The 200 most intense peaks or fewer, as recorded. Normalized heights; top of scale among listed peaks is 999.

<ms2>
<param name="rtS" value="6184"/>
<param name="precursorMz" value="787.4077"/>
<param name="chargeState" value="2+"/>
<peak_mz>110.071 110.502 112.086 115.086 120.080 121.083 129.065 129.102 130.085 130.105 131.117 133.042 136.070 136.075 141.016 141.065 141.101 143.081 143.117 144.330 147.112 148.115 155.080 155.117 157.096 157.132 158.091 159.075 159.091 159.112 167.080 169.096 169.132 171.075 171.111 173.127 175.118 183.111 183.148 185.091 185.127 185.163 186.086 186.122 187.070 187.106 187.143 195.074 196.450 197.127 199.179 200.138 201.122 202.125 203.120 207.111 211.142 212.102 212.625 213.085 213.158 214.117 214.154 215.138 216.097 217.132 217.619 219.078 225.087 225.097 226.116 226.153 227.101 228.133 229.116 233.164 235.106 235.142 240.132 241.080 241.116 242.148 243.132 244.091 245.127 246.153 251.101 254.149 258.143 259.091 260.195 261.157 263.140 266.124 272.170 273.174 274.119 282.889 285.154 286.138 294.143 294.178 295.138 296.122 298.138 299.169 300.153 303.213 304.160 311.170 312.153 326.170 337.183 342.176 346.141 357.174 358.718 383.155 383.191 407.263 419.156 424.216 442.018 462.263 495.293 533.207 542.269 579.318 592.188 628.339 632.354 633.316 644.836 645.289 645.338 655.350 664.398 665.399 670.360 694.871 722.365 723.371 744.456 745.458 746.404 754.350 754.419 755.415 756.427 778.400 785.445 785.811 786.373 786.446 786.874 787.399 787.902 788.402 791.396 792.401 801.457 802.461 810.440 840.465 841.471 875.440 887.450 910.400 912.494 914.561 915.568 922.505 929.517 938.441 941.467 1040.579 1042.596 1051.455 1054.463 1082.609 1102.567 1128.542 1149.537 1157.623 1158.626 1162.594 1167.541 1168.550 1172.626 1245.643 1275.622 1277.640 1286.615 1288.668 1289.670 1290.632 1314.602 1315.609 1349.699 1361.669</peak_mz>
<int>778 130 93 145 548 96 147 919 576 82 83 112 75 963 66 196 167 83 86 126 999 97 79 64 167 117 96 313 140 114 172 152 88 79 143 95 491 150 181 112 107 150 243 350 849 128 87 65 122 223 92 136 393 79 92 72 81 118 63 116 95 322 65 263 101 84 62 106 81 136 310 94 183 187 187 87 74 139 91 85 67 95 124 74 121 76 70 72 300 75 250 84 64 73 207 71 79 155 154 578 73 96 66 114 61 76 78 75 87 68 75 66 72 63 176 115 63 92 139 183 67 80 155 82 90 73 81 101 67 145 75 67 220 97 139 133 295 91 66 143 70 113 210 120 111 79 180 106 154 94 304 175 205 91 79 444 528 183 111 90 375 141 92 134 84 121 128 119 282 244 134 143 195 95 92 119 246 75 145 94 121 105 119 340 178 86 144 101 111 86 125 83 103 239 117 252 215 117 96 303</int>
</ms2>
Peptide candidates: {"GEVMDLQHGSLFLK": "firm, 99%"}
Modifications: none; Explained intensity: 38%; Bond coverage: 11 of 13; From protein: L-lactate dehydrogenase (LDHA, A0A671XTK9); Taxon: Sparus aurata; Precursor neutral mass: 1572.801 Da; Residues the ladder does not order: G1-E2, G9-S10
Peak labels:
147.112 y1
260.195 y2
407.263 y3
664.398 y6
801.457 y7
929.517 y8
1042.596 y9
1157.623 y10
579.318 y10++
1288.668 y11
644.836 y11++
187.070 b2
286.138 b3
645.289 b6
910.400 b8
1054.463 b10
1167.541 b11
1314.602 b12
129.102 y1-H2O
130.085 y1-NH3
912.494 y8-NH3
1149.537 b11-H2O
159.075 a2
258.143 a3
1286.615 a12
778.400 prec-H2O++
787.399 prec++
346.141 internal VMD
357.174 internal DLQ
110.071 immonium H
120.080 immonium F
121.083 immonium F isotope
130.105 y1-H2O isotope
148.115 y1 isotope
645.338 y11++ isotope
665.399 y6 isotope
787.902 prec++ isotope
788.402 prec++ 2nd isotope
802.461 y7 isotope
1158.626 y10 isotope
1168.550 b11 isotope
1289.670 y11 isotope
1315.609 b12 isotope

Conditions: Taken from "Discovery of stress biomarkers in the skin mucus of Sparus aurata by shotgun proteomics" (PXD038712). Origin (species): Sparus aurata. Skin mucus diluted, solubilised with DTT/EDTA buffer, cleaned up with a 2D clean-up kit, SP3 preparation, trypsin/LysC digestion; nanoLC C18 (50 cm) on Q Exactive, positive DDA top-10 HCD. Experimental condition: material: skin mucus; treatment: repeated net-handling. The digest was prepared with trypsin. Instrument of acquisition: Q Exactive.